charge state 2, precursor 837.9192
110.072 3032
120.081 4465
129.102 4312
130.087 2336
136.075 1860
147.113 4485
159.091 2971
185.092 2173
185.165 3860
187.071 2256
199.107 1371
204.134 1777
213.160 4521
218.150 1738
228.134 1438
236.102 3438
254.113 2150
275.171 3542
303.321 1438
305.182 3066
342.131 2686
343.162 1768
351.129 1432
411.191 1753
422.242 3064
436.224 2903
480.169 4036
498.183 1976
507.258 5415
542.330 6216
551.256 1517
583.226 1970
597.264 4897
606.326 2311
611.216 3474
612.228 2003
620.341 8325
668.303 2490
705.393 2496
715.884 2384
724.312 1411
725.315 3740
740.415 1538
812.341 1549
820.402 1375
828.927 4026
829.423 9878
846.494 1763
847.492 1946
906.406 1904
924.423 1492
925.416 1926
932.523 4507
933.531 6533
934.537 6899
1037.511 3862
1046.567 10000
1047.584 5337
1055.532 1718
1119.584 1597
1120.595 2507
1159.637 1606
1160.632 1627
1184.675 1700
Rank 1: (+42.01)-SDPSSINGGIVVAMTGK
Conf.: confident
Alternatives: nothing close
Monoisotopic mass: 1673.8294 Da
Precursor error: -3.3 ppm
Share of listed intensity explained: 37%
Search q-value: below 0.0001
Residues the ladder does not order: S1-D2, G8-I10
Ions assigned:
147.113: y1 +K
204.134: y2 +G
305.182: y3 +T
436.224: y4 +M
507.258: y5 +A
606.326: y6 +V
705.393: y7 +V
932.523: y10 +GGI
1046.567: y11 +N
1159.637: y12 +I
715.884: y15++ +PSS
342.131: b3 +(+42.01)-SDP
129.102: y1-H2O
130.087: y1-NH3
498.183: b5-H2O
725.315: b7-H2O
828.927: precursor-H2O++
829.423: precursor-NH3++
228.134: internal GGI
1160.632: y12 isotope

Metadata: The proteins underwent trypsin digestion. Tandem mass spectra were obtained by HCD.